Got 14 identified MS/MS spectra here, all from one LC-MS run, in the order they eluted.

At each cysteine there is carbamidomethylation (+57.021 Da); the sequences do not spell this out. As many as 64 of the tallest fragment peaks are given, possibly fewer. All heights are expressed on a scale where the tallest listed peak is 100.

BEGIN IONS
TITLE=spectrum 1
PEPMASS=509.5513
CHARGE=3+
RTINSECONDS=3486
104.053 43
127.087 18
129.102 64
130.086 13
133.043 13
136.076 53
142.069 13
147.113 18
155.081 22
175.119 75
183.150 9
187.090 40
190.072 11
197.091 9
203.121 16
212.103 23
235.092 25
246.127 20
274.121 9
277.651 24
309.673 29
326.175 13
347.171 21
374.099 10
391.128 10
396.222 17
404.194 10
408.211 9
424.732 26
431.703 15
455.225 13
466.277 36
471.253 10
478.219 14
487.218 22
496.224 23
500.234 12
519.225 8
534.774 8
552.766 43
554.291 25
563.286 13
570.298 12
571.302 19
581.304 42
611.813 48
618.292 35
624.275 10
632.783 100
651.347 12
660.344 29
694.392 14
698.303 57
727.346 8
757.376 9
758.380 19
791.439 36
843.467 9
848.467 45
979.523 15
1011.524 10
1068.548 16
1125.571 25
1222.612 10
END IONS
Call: MMCLEEDASERR (very high)
Calculated mass: 1525.6323 Da; Protein match: Solute carrier family 22 member 1 (Slc22a1, O08966)
Peak identities: y1 at 175.119, y5(2+) at 309.673, y7(2+) at 431.703, y8(2+) at 496.224, y9(2+) at 552.766, y10(2+) at 632.783, y11(2+) at 698.303, y8-H2O(2+) at 487.218, y10-NH3(2+) at 624.275, a2 at 235.092, imm. M at 104.053, imm. C(cam) at 133.043
Likely co-fragmented peptide: VKQDM[Oxidation]PPPGGYGPIDYKR [z=4] - y3 at 466.277, b4 at 471.253, y4 at 581.304, b5 at 618.292, y5 at 694.392, y6 at 791.439, y7 at 848.467, y8 at 1011.524, y9 at 1068.548, y10 at 1125.571

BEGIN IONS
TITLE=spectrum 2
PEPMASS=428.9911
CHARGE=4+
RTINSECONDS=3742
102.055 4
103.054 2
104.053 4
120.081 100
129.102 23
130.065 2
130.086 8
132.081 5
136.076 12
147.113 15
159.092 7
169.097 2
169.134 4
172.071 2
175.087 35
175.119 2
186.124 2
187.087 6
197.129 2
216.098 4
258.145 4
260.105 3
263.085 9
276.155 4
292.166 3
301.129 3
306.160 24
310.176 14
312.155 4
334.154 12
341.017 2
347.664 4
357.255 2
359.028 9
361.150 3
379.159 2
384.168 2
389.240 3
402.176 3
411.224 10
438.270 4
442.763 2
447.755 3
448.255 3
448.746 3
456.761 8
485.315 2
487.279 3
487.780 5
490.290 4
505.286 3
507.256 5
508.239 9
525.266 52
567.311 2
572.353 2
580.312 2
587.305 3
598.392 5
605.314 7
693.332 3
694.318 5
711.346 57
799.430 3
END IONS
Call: KIDQEGKIPVDTLEK (high)
Calculated mass: 1711.9356 Da; Protein match: Complex I assembly factor ACAD9, mitochondrial (Acad9, Q8JZN5)
Peak identities: y1 at 147.113, y2 at 276.155, y3 at 389.240, y4 at 490.290, y5 at 605.314, b7 at 799.430, b8(2+) at 456.761, b9(2+) at 505.286, y1-H2O at 129.102, y1-NH3 at 130.086, y2-H2O at 258.145, y5-H2O at 587.305, b8-H2O(2+) at 447.755, imm. E at 102.055, b8-H2O(2+)+i at 448.255

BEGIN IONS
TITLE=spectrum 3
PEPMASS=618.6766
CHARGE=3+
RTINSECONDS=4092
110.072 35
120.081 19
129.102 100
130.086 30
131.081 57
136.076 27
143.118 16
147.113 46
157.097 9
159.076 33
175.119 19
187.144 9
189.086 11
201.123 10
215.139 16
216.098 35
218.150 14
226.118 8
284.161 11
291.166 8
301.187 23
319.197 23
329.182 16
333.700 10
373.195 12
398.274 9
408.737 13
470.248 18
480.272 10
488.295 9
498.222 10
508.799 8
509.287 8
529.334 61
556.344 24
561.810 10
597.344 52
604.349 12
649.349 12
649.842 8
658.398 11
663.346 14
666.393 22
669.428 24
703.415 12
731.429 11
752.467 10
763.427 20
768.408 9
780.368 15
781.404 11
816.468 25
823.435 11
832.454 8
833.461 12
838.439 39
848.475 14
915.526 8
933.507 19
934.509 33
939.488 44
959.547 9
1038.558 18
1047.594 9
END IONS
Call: SAGIKVIM[Oxidation]VTGDHPITAK (very high)
Calculated mass: 1853.0081 Da
Peak identities: y1 at 147.113, y2 at 218.150, y3 at 319.197, y5 at 529.334, y6 at 666.393, y6(2+) at 333.700, y8 at 838.439, y9 at 939.488, y9(2+) at 470.248, y10 at 1038.558, y12(2+) at 649.842, y14(2+) at 763.427, y16(2+) at 848.475, b2 at 159.076, b3 at 216.098, b4 at 329.182, b6 at 556.344, b7 at 669.428, b8 at 816.468, b8(2+) at 408.737, b9 at 915.526, b13(2+) at 663.346, b15(2+) at 768.408, y1-H2O at 129.102, y1-NH3 at 130.086, y2-NH3 at 201.123, y3-H2O at 301.187, y14-CH4SO(2+) at 731.429, b8-CH4SO at 752.467, a2 at 131.081, prec-CH4SO(3+) at 597.344, int(IT-CO) at 187.144, int(IT) at 215.139, int(GIKV) at 398.274, imm. H at 110.072

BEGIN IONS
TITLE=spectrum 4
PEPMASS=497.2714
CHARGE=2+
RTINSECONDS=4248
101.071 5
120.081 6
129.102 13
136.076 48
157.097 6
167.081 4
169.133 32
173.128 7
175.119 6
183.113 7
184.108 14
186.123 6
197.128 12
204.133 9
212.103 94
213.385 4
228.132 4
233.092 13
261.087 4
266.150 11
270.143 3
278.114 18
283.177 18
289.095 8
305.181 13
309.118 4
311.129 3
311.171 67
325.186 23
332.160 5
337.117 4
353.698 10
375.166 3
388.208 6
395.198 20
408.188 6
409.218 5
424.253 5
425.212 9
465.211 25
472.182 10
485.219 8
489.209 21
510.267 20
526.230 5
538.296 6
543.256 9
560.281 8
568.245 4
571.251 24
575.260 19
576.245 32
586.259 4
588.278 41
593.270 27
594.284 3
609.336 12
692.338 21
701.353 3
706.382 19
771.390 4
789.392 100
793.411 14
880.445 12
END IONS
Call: LSSPVTFSR (high)
Calculated mass: 992.5291 Da; Protein match: Prostasin (Prss8, Q9ESD1)
Peak identities: y1 at 175.119, y3 at 409.218, y4 at 510.267, y5 at 609.336, y6 at 706.382, y6(2+) at 353.698, y7 at 793.411, y8 at 880.445, y7-H2O(2+) at 388.208, b2-H2O at 183.113, b3-H2O at 270.143, a2 at 173.128, imm. F at 120.081
Likely co-fragmented peptide: YNPNVLPVQCTGK [z=3] - y2 at 204.133, b2 at 278.114, y3 at 305.181, b3 at 375.166, y4 at 465.211, b4 at 489.209, b5 at 588.278, y5 at 593.270, y6 at 692.338, y7 at 789.392

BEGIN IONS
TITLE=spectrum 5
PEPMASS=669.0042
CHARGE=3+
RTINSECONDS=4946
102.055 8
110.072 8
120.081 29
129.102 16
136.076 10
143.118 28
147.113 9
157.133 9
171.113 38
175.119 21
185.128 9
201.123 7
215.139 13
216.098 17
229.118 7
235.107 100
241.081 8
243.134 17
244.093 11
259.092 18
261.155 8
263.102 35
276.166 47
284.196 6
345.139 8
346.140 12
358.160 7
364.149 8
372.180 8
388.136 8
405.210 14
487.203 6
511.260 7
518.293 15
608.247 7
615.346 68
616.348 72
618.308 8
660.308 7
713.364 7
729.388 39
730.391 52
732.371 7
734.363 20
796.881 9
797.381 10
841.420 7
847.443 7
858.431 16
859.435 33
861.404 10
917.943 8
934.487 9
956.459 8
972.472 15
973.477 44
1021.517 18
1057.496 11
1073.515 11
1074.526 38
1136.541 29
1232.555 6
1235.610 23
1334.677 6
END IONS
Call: VALEEEVVDSSISEKENK (very high)
Calculated mass: 2003.9899 Da; Protein match: Polymeric immunoglobulin receptor (Pigr, O70570)
Peak identities: y1 at 147.113, y2 at 261.155, y4 at 518.293, y6 at 734.363, y7 at 847.443, y8 at 934.487, y9 at 1021.517, y9(2+) at 511.260, y10 at 1136.541, y11 at 1235.610, y11(2+) at 618.308, y12 at 1334.677, y13(2+) at 732.371, y14(2+) at 796.881, y15(2+) at 861.404, y16(2+) at 917.943, b2 at 171.113, b3 at 284.196, y1-H2O at 129.102, a2 at 143.118, int(EEV) at 358.160, int(EEE) at 388.136, int(EEEV) at 487.203, imm. E at 102.055, y14(2+)+i at 797.381

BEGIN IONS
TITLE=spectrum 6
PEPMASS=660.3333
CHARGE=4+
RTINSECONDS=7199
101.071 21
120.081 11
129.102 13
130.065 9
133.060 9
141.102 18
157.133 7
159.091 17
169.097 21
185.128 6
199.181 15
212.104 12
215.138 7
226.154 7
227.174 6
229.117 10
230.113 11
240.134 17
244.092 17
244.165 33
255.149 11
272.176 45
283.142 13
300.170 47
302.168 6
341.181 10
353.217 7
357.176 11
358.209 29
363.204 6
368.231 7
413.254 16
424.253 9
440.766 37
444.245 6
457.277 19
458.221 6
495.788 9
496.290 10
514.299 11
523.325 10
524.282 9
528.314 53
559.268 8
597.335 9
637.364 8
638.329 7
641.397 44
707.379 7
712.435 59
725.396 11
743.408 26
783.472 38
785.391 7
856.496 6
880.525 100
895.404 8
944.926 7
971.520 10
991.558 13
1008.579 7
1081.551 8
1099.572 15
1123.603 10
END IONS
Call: LIPNAIQVCTDSEKHFFTSFGAR (high)
Calculated mass: 2637.3010 Da; Protein match: Protein Aster-B (Gramd1b, Q80TI0)
Peak identities: y6 at 638.329, y7 at 785.391, y9(3+) at 357.176, y15(2+) at 895.404, y16(2+) at 944.926, b2 at 227.174, y8-NH3(2+) at 458.221, a2 at 199.181, imm. Q at 101.071, imm. F at 120.081
Likely co-fragmented peptide: WLITTQLDQPAAIAVNPK [z=3] - y2 at 244.165, b2 at 300.170, y3 at 358.209, b3 at 413.254, y4 at 457.277, b4 at 514.299, y5 at 528.314, y6 at 641.397, y7 at 712.435, b6 at 743.408, y8 at 783.472, y9 at 880.525, b8 at 971.520, y10 at 1008.579, b9 at 1099.572, y11 at 1123.603

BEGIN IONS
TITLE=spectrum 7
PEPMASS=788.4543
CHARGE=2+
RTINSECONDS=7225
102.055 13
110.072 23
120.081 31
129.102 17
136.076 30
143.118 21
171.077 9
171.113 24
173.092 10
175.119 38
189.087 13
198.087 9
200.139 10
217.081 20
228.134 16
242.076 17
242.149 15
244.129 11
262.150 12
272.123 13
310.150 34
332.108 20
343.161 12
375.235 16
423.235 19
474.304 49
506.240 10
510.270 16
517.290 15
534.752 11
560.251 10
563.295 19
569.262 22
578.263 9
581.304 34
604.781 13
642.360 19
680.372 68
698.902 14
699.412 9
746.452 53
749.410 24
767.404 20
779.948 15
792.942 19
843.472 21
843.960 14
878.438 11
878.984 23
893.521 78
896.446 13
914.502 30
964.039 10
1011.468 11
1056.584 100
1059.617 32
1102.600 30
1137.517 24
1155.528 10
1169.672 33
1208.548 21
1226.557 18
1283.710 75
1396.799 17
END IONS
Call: VFNRPILFDIVSR (high)
Calculated mass: 1574.8933 Da; Protein match: Transient receptor potential cation channel subfamily V member 4 (Trpv4, Q9EPK8)
Peak identities: y1 at 175.119, y2 at 262.150, y4 at 474.304, y9 at 1059.617, b4 at 517.290, b9 at 1102.600, prec-NH3(2+) at 779.948, imm. F at 120.081

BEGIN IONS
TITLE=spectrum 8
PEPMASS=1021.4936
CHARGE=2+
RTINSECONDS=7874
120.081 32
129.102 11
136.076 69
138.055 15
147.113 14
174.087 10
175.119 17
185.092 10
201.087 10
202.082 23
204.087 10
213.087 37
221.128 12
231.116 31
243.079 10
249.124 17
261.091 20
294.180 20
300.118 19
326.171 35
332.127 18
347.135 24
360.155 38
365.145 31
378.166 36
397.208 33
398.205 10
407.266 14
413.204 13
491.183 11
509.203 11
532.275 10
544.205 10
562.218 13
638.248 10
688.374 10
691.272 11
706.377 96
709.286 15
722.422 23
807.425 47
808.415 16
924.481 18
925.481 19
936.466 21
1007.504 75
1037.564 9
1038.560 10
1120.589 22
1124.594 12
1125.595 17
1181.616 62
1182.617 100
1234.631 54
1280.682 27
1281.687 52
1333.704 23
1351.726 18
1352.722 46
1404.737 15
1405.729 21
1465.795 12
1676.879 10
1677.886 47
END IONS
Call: FTEMEAVNIAETPSDLFK (very high)
Calculated mass: 2040.9714 Da; Protein match: V-type proton ATPase subunit d 2 (Atp6v0d2, Q80SY3)
Peak identities: y1 at 147.113, y2 at 294.180, y3 at 407.266, y6 at 706.377, y7 at 807.425, y8 at 936.466, y9 at 1007.504, y10 at 1120.589, y11 at 1234.631, y12 at 1333.704, y13 at 1404.737, b2 at 249.124, b3 at 378.166, b4 at 509.203, b5 at 638.248, b6 at 709.286, y1-H2O at 129.102, b2-H2O at 231.116, b3-H2O at 360.155, b6-H2O at 691.272, a2 at 221.128, int(PSD) at 300.118, int(MEA) at 332.127, int(PSDL) at 413.204, int(TEME) at 491.183, imm. F at 120.081, y13+i at 1405.729

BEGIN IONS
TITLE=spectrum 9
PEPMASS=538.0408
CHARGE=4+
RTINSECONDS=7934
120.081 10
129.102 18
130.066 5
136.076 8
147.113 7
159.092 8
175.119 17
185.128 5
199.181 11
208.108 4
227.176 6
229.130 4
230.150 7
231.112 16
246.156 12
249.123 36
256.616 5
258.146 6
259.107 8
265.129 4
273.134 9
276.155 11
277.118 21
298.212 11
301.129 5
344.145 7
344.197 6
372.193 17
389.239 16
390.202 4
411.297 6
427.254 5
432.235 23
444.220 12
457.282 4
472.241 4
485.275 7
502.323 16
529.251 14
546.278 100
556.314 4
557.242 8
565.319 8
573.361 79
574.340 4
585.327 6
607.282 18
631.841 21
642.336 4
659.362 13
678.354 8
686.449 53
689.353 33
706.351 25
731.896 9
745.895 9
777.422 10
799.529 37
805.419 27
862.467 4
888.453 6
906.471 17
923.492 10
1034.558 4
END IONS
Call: SRAEYVVTKLDDLINWAR (very high)
Calculated mass: 2148.1328 Da; Protein match: NADH dehydrogenase [ubiquinone] iron-sulfur protein 7, mitochondrial (Ndufs7, Q9DC70)
Peak identities: y1 at 175.119, y2 at 246.156, y3 at 432.235, y4 at 546.278, y5 at 659.362, b4 at 444.220, b5 at 607.282, b6 at 706.351, b7 at 805.419, b8 at 906.471, b9 at 1034.558, b11(2+) at 631.841, b12(2+) at 689.353, b13(2+) at 745.895, y2-NH3 at 229.130, y3-NH3(2+) at 208.108, y4-NH3 at 529.251, y4-NH3(2+) at 265.129, y5-NH3 at 642.336, b8-H2O at 888.453, b10-H2O(2+) at 565.319, a6 at 678.354, a7 at 777.422, int(LI-CO) at 199.181, int(LI) at 227.176, int(TK) at 230.150, int(NW-CO) at 273.134, int(NW) at 301.129, int(LDD) at 344.145, int(KLDD) at 472.241, imm. Y at 136.076, imm. W at 159.092
Likely co-fragmented peptide: EFLIALLEK [z=2] - y1 at 147.113, y2 at 276.155, b2 at 277.118, y3 at 389.239, b3 at 390.202, y4 at 502.323, y5 at 573.361, y6 at 686.449, y7 at 799.529

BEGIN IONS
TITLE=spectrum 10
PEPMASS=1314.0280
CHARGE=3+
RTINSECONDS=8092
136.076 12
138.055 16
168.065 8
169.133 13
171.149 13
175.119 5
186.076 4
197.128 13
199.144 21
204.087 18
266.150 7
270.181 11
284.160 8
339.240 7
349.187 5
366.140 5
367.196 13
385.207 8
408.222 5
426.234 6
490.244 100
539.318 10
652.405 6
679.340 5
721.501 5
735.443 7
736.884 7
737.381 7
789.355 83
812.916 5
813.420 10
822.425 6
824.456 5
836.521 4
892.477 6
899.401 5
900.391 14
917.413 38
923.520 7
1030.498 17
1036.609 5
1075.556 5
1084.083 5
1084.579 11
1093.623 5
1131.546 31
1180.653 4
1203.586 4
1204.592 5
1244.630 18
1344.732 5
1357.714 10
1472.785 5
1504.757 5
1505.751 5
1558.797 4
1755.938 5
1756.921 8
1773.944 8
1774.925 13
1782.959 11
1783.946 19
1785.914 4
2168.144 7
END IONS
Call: VVAPLKLDQESYETSIPVSTPAGSLLLTIQPSDPMSR (high)
Calculated mass: 3939.0551 Da; Protein match: Cadherin-16 (Cdh16, O88338)
Peak identities: y1 at 175.119, y4 at 490.244, y7 at 789.355, y8 at 917.413, y9 at 1030.498, y10 at 1131.546, y11 at 1244.630, y12 at 1357.714, y21(2+) at 1084.083, b2 at 199.144, b3 at 270.181, b7 at 721.501, b8 at 836.521, b10 at 1093.623, b11 at 1180.653, b13(2+) at 736.884, y8-H2O at 899.401, y8-NH3 at 900.391, y21-NH3(2+) at 1075.556, a2 at 171.149, int(PV-CO) at 169.133, int(PV) at 197.128, int(PVS-H2O) at 266.150, int(PVS) at 284.160, int(PLK) at 339.240, int(PVST) at 385.207, int(IQPS) at 426.234, int(PAGSLL) at 539.318, imm. Y at 136.076, b13(2+)+i at 737.381, y21(2+)+i at 1084.579

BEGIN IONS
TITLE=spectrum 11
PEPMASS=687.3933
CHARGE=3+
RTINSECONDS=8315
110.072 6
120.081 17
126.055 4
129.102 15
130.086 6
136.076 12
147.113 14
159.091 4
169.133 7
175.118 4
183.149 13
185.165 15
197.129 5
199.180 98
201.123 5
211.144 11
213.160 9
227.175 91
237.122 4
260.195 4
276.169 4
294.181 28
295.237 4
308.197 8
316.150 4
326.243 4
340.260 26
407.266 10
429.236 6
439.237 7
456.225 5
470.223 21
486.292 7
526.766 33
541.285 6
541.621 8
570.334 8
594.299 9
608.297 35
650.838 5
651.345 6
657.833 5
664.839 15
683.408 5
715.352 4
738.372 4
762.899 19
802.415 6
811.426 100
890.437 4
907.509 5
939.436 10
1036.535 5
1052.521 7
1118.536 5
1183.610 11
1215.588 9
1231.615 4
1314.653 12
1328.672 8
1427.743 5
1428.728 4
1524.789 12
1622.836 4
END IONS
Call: IIIVPPIMFESHLYIFK (very high)
Calculated mass: 2059.1580 Da; Protein match: 2-hydroxyacylsphingosine 1-beta-galactosyltransferase (Ugt8, Q64676)
Peak identities: y1 at 147.113, y2 at 294.181, y3 at 407.266, y4 at 570.334, y5 at 683.408, y7 at 907.509, y8 at 1036.535, y9 at 1183.610, y10 at 1314.653, y10(2+) at 657.833, y11 at 1427.743, y12 at 1524.789, y12(2+) at 762.899, y13(2+) at 811.426, b2 at 227.175, b3 at 340.260, y1-H2O at 129.102, y1-NH3 at 130.086, y2-H2O at 276.169, y13-H2O(2+) at 802.415, a2 at 199.180, int(VP-CO) at 169.133, int(PI-CO) at 183.149, int(IV-CO) at 185.165, int(VP) at 197.129, int(PI) at 211.144, int(IV) at 213.160, int(PPI) at 308.197, int(IIV) at 326.243, int(PPIM) at 439.237, int(PPIMFE) at 715.352, imm. H at 110.072, imm. F at 120.081, imm. Y at 136.076

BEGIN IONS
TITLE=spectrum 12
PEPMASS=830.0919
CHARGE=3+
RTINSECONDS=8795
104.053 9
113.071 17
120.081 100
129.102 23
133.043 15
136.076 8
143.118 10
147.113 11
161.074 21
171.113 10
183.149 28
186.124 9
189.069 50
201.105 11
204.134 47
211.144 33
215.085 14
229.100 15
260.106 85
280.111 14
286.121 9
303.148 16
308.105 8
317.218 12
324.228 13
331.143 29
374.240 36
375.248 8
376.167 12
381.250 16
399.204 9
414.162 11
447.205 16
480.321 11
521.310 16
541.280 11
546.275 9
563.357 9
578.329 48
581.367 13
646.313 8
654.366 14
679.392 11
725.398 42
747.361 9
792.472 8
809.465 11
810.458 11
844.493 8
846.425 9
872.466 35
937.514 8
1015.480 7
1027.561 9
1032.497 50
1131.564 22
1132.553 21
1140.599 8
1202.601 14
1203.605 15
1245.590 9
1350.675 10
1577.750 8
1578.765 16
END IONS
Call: GMAAPIIGVTPMFAVCFFGFGLGK (very high)
Calculated mass: 2487.2517 Da; Protein match: Mitochondrial carnitine/acylcarnitine carrier protein (Slc25a20, Q9Z2Z6)
Peak identities: y1 at 147.113, y2 at 204.134, y3 at 317.218, y4 at 374.240, y5 at 521.310, y6 at 578.329, y7 at 725.398, y8 at 872.466, y9 at 1032.497, y10 at 1131.564, y11 at 1202.601, y14 at 1577.750, b2 at 189.069, b3 at 260.106, b4 at 331.143, b6 at 541.280, b7 at 654.366, b9 at 810.458, y1-H2O at 129.102, y2-H2O at 186.124, a2 at 161.074, a4 at 303.148, int(IG-CO) at 143.118, int(IG) at 171.113, int(PI-CO) at 183.149, int(PM-CO) at 201.105, int(PI) at 211.144, int(PM) at 229.100, int(CF-CO) at 280.111, int(CF) at 308.105, int(PII) at 324.228, int(PMF) at 376.167, int(PIIG) at 381.250, int(PMFA) at 447.205, int(PIIGV) at 480.321, int(PMFAV) at 546.275, int(PIIGVT) at 581.367, imm. M at 104.053, imm. F at 120.081, imm. C(cam) at 133.043, y11+i at 1203.605

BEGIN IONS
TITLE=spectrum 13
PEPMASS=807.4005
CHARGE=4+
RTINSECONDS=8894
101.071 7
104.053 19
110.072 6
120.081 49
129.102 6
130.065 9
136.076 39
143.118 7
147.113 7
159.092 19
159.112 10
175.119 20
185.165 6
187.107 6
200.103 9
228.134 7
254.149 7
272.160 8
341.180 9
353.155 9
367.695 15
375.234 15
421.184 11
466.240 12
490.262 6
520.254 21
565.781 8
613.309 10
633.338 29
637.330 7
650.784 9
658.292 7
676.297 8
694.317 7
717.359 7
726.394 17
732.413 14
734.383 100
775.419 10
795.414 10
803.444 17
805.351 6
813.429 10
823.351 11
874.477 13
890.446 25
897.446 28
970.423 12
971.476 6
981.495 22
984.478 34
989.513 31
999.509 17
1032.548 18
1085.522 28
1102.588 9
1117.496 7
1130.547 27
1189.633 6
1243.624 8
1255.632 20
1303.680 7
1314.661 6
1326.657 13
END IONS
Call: SVCETVLM[Oxidation]DFDALVQAQTGLGTAAVIVMDR (high)
Calculated mass: 3225.5720 Da; Protein match: NADH dehydrogenase [ubiquinone] flavoprotein 1, mitochondrial (Ndufv1, Q91YT0)
Peak identities: y1 at 175.119, y3 at 421.184, y4 at 520.254, y5 at 633.338, y6 at 732.413, y7 at 803.444, y8 at 874.477, y10 at 1032.548, b2 at 187.107, b6 at 676.297, b6-H2O at 658.292, a2 at 159.112, int(GLG) at 228.134, int(TGL-H2O) at 254.149, int(TGL) at 272.160, imm. Q at 101.071, imm. M at 104.053, imm. F at 120.081

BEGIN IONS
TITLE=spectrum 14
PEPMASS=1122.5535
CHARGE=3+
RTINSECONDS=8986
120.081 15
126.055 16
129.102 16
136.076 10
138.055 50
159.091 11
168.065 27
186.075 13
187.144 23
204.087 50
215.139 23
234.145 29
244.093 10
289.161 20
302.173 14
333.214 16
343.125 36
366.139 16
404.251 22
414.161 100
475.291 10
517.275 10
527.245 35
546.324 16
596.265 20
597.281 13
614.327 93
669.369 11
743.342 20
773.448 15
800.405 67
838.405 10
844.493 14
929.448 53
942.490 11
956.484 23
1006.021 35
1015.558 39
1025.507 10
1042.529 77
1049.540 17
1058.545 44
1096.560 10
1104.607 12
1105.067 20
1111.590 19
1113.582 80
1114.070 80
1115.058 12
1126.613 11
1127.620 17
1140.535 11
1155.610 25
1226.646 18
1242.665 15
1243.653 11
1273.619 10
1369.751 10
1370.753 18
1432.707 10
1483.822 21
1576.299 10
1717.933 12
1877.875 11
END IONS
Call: ITSNSGFLGLTFHLYSGDNDAILEWPVENR (high)
Calculated mass: 3364.6364 Da; Protein match: Meprin A subunit alpha (Mep1a, P28825)
Peak identities: y2 at 289.161, y4 at 517.275, y5 at 614.327, y6 at 800.405, y7 at 929.448, y8 at 1042.529, y9 at 1155.610, y10 at 1226.646, y16 at 1877.875, y22(2+) at 1273.619, b2 at 215.139, b3 at 302.173, y8-NH3 at 1025.507, a2 at 187.144, imm. F at 120.081, imm. Y at 136.076, imm. W at 159.091

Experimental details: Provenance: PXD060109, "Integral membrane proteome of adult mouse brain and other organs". The analysed material came from Mus musculus. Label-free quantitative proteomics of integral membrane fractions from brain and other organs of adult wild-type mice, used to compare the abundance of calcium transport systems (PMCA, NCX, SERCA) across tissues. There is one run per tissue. Sample details: genotype: wild type; material: kidney; extract: integral membrane fraction (carbonate-extracted); time: adult. Digest: trypsin.